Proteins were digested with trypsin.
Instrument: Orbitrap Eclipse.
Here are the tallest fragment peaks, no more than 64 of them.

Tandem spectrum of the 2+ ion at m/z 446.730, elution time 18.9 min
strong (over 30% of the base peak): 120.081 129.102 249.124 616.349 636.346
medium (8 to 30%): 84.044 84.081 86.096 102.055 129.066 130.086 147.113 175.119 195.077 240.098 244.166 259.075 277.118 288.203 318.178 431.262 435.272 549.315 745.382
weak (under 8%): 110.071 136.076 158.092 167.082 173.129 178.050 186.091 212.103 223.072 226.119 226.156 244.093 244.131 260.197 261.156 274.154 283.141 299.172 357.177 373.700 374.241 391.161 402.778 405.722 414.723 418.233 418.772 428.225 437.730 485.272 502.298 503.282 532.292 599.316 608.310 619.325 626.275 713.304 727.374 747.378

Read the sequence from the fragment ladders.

At charge 2+, a precursor m/z of 446.730 gives a neutral mass of 891.445 Da.

y series, reading in from the C-terminus, initial value water plus a proton (19.018):
y1 147.113: +128.095 = K
y2 261.156: +114.043 = N
y3 318.178: +57.022 = G
y4 431.262: +113.084 = L/I
y5 502.298: +71.036 = A
y7 745.382: +243.084 = a gap consistent with D + Q, or E + N, or G + W
What is left from the last y ion to MH+: 147.07 = F

The b ions, taken from the N-terminus, build up from a proton (1.007):
b2 277.118: +276.111 = a gap consistent with E + F
b3 391.161: +114.043 = N

Joining the ladders at b 277.118 and y 745.382: 129.04 = E

Match = FENALGNK, mass (calc.) = 891.445 Da. Telling L from I takes more than these masses.

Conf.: 99%
Annotation:
| m/z | ion |
|---|---|
| 147.113 | y1 |
| 261.156 | y2 |
| 318.178 | y3 |
| 431.262 | y4 |
| 502.298 | y5 |
| 745.382 | y7 |
| 277.118 | b2 |
| 391.161 | b3 |
| 129.102 | y1-18 |
| 130.086 | y1-17 |
| 244.131 | y2-17 |
| 485.272 | y5-17 |
| 599.316 | y6-17 |
| 727.374 | y7-18 |
| 249.124 | a2 |
| 437.730 | precursor-18^2 |
| 244.093 | int EN |
| 299.172 | int NAL |
| 84.044 | Imm-E-18 |
| 84.081 | Imm-K-17 |
| 86.096 | Imm-L/I |
| 102.055 | Imm-E |
| 120.081 | Imm-F |